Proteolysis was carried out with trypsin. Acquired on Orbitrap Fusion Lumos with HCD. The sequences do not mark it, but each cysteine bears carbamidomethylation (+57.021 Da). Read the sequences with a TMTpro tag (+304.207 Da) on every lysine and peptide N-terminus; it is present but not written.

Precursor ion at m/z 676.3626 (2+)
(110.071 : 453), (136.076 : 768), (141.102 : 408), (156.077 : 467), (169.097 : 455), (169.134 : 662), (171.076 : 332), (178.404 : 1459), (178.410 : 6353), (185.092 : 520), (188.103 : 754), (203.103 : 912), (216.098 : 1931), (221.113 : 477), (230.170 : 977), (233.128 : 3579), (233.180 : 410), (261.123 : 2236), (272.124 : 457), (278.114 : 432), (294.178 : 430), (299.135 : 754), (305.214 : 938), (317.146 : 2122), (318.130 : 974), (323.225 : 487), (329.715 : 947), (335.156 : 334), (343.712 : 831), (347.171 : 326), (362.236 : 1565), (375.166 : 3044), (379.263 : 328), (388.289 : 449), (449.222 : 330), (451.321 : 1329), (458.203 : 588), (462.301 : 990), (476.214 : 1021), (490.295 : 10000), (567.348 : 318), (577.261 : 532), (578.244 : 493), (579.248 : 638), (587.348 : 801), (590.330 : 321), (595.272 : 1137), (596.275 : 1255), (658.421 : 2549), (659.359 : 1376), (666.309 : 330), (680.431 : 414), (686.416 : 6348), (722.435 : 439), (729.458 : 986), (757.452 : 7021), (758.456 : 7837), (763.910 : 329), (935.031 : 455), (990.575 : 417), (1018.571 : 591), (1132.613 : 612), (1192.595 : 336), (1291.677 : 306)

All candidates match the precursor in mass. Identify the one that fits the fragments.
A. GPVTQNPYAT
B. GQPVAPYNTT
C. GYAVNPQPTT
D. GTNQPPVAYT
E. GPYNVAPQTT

B fits best.

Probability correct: 99%
Peaks accounted for: 136.076 imm(Y) | 203.103 y2-H2O | 221.113 y2 | 305.214 tag ion | 317.146 y3-H2O | 318.130 y3-NH3 | 335.156 y3 | 362.236 b1 | 375.166 int(PYN) | 462.301 a2 | 476.214 int(PYNT) | 490.295 b2 | 577.261 y5-H2O | 578.244 y5-NH3 | 587.348 b3 | 595.272 y5 | 658.421 a4 | 666.309 y6 | 686.416 b4 | 729.458 a5 | 757.452 b5